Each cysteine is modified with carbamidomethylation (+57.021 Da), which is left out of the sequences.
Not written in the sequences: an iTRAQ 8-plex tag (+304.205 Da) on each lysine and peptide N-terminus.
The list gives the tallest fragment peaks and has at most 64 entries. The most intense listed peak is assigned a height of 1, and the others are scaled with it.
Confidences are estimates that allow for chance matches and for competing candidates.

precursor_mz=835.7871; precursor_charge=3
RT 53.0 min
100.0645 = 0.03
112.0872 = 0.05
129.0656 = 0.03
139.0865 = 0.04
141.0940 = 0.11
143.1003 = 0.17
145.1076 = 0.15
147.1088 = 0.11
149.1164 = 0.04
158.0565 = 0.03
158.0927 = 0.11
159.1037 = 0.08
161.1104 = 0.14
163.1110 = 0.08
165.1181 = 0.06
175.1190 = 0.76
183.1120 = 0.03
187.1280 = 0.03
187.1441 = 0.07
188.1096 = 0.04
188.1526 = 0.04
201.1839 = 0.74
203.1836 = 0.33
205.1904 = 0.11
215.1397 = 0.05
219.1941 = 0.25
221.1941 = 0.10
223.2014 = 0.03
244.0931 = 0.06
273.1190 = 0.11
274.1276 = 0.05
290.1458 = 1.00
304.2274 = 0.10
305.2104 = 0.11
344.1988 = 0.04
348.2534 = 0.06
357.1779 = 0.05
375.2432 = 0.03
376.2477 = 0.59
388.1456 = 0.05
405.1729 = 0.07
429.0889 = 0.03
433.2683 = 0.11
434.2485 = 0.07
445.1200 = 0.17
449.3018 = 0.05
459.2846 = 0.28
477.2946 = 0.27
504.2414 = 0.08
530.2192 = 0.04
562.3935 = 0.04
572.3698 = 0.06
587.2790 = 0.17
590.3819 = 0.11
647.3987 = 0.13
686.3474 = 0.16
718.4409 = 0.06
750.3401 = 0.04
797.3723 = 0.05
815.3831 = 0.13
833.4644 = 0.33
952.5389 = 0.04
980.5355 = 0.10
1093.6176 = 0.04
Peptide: ATIGADFLTKEVM[+15.9949]VDDR
Probability correct: 99%
Other contenders: none
Theoretical neutral mass: 2504.3406 Da; Mass error: -0.4 ppm; Matched intensity: 61%; Residues the ladder does not order: T9-E11, V12-M13
Peak assignments: 112.0872 [R-NH3 immonium]; 129.0656 [internal GA]; 158.0927 [y1-NH3]; 175.1190 [y1]; 187.1441 [internal TI-CO]; 215.1397 [internal TI]; 244.0931 [internal GAD]; 273.1190 [y2-NH3]; 274.1276 [y2-NH3 iso1]; 290.1458 [y2]; 305.2104 [intact tag]; 348.2534 [a1]; 357.1779 [internal IGAD]; 376.2477 [b1]; 388.1456 [y3-NH3]; 405.1729 [y3]; 449.3018 [a2]; 459.2846 [b2-H2O]; 477.2946 [b2]; 504.2414 [y4]; 572.3698 [b3-H2O]; 587.2790 [y5-CH4SO]; 590.3819 [b3]; 647.3987 [b4]; 686.3474 [y6-CH4SO]; 718.4409 [b5]; 750.3401 [y6]; 815.3831 [y7-CH4SO]; 833.4644 [b6]; 952.5389 [a7]; 980.5355 [b7]; 1093.6176 [b8]

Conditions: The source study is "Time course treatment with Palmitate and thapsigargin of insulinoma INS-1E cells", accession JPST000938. The sample was taken from Rattus rattus. Sample details: material: INS-1E insulinoma cells; strain: INS-1E. Protease: trypsin. The fragmentation method was HCD, and the measurements were made on LTQ Orbitrap Velos.